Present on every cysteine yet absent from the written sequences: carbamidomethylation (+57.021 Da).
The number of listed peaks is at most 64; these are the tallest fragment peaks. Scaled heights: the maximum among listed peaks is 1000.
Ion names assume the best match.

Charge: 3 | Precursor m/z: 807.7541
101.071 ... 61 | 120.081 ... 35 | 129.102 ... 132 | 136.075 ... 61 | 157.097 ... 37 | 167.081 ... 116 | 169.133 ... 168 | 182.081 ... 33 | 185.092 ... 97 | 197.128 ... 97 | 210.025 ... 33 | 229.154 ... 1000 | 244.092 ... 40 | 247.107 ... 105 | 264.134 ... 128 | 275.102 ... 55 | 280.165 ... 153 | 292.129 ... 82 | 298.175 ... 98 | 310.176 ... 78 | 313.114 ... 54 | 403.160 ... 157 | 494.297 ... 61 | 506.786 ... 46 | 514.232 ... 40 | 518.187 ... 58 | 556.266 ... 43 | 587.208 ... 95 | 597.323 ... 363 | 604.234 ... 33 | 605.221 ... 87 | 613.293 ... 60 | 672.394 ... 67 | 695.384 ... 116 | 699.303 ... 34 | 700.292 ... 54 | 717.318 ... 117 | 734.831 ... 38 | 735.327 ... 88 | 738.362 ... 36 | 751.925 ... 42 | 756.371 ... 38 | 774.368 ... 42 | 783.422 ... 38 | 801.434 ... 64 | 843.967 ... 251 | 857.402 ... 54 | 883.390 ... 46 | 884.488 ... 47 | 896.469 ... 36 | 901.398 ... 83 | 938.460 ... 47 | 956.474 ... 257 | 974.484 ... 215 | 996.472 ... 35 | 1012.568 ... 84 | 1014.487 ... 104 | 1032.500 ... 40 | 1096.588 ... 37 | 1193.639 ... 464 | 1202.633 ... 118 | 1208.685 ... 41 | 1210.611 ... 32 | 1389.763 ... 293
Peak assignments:
a1 101.07
imm Y 136.08
internal-PS-CO 157.10
internal-PS-H2O 167.08
internal-PV-CO 169.13
y1 182.08
internal-PS 185.09
internal-PV 197.13
internal-QD 244.09
a2 264.13
b2-NH3 275.10
internal-SLP-H2O 280.17
b2 292.13
internal-SLP 298.18
y2 310.18
b3-NH3 403.16
internal-PSLPV 494.30
b4-NH3 518.19
y10^2+ 597.32
b5-H2O 604.23
b5-NH3 605.22
y12^2+ 695.38
b6-H2O 717.32
b6 735.33
y13^2+ 751.93
y15^2+ 843.97
y7 896.47
b8-H2O 901.40
b9-H2O 1014.49
b9 1032.50
y9 1096.59
y10 1193.64
b11-H2O 1210.61
y12 1389.76
Proposed peptides:
* QYQDSLPSLPVPSLEESLKKY [good, 90%]
PTMs: none | Formula: C110H173N25O36 | Calculated monoisotopic mass: 2420.2475 Da | Precursor mass error: -2.9 ppm | Backbone bonds with an ion: 9 of 20 | Protein's organism: Homo sapiens | Order not fixed by the main ion series: Q1-Y2, Q3-L6, P7-S8, P10-V11, S13-L14, E15-K19

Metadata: The sample derives from Homo sapiens. Recorded for this sample: material: prefrontal cortex, sarkosyl-insoluble filament extract; clinical group: FTLD-TDP type C; extract: sarkosyl-insoluble, chymotrypsin digest; fraction: 2. Digest: chymotrypsin. The spectra come from Q Exactive Plus, and fragmentation was by HCD.